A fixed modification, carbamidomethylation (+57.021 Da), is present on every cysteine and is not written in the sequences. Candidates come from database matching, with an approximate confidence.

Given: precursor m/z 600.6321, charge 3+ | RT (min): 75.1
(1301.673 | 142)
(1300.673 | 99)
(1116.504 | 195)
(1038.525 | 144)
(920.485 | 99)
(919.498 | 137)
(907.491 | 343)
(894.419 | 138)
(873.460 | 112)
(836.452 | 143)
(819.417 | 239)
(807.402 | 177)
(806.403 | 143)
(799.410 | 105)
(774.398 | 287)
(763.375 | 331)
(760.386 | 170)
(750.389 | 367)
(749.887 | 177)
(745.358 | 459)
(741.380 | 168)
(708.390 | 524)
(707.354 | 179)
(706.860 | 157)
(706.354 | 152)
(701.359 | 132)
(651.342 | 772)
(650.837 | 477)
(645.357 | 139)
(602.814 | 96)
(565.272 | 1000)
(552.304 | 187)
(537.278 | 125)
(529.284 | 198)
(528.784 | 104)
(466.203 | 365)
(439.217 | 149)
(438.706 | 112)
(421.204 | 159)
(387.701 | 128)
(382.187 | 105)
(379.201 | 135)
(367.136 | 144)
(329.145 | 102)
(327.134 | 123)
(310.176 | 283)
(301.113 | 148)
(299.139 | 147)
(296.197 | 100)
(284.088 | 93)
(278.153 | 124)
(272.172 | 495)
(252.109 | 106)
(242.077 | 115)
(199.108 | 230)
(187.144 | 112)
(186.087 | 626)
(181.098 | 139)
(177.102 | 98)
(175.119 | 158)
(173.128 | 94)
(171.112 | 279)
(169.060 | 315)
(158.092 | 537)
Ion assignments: y1-NH3 at 158.092, y1 at 175.119, y5 at 645.357, y6 at 760.386, y14-H2O^2 at 799.410, y7 at 873.460
Matches:
* SPSAVQQDNLDEDLIR (80%)
Precursor neutral mass: 1798.874 Da

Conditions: In terms of species, the sample is from Cricetulus griseus. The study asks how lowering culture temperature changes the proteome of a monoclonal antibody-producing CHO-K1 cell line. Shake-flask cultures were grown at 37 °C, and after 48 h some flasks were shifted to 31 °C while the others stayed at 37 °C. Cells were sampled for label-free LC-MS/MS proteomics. Experimental condition: strain: CHO-K1 (monoclonal antibody producing); material: cells; medium: SFM-II; treatment: 37 °C (no shift). Proteins were digested with trypsin. Note that the data were acquired on Orbitrap Eclipse with HCD fragmentation.